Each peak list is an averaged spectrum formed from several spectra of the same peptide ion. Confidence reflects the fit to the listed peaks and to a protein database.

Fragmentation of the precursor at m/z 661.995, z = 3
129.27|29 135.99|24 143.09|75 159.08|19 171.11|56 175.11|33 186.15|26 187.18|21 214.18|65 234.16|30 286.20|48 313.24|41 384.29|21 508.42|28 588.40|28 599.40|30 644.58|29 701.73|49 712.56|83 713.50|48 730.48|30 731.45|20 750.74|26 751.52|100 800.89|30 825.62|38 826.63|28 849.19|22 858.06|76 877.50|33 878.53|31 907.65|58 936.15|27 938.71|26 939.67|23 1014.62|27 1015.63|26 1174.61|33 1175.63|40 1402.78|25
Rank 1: AVVNVVN[+0.9840]IC[+57.0215]HFMGVMHR
Confidence: confident
Modified residues: deamidation on N7 and carbamidomethylation on C9
Formula: C86H138N26O22S3
Explained intensity: 47%
Bond coverage: 12 of 16
Protein's organism: Zea mays
Order not shown by the fragments: A1-V2, G13-H16
Fragment annotation: 751.52: y12^2+ | 858.06: y14^2+ | 143.09: a2 | 907.65: y15^2+ | 171.11: b2 | 701.73: y11^2+ | 877.50: y7 | 1174.61: y9 | 175.11: y1 | 730.48: y6 | 599.40: y5 | 800.89: y13^2+ | 644.58: y10^2+ | 1014.62: y8 | 1402.78: y11 | 384.29: b4

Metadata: The origin of the sample is Zea mays. Fragmentation mode: HCD. Expect fragment mass errors of up to 0.5 m/z.